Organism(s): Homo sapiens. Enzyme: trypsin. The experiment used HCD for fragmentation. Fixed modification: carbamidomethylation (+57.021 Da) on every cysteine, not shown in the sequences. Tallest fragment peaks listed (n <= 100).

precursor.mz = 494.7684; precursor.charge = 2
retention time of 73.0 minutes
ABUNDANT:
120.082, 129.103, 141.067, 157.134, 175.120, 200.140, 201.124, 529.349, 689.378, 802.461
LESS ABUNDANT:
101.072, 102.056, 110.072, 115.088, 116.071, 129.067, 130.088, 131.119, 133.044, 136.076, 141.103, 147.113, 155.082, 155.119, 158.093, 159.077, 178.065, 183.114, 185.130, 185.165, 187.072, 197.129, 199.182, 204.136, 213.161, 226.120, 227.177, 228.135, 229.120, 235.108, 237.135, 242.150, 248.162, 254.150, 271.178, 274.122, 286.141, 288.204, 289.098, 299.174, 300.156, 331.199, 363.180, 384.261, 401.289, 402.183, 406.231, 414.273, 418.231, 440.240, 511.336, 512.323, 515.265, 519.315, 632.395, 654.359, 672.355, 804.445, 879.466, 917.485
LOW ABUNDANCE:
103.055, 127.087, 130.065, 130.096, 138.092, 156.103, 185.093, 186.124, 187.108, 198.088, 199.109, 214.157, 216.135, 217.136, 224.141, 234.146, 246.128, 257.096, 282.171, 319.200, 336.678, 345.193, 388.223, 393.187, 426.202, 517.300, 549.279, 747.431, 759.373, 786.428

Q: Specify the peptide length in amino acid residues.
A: Length: 8 residues.

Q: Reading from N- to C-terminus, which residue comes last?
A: Arginine [R].

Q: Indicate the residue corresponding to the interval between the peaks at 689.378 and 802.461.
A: For a gap of 113.083, the match is leucine or isoleucine (L/I), with residue mass 113.084.

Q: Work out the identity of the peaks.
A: 689.378 = y5+ | 175.120 = y1+ | 529.349 = y4+ | 802.461 = y6+ | 288.204 = y2+ | 401.289 = y3+ | 133.044 = immonium C(cam) | 187.072 = b2+ | 402.183 = internal LCQ | 512.323 = y4-NH3+ | 159.077 = a2+ | 672.355 = y5-NH3+ | 917.485 = y7+ | 158.093 = y1-NH3+ | 271.178 = y2-NH3+ | 101.072 = immonium Q | 511.336 = y4-H2O+ | 515.265 = internal LCQL | 300.156 = b3+ | 384.261 = y3-NH3+ | 345.193 = y5++ | 336.678 = y5-NH3++

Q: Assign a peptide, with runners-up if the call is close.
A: ADLCQLIR [secure, 99%]

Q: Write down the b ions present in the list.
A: b2 and b3.

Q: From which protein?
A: Protein mono-ADP-ribosyltransferase PARP4 (PARP4, Q9UKK3), residues 347 to 354.

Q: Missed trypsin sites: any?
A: No, none.

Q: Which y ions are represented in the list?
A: y1, y2, y3, y4, y5, y6 and y7.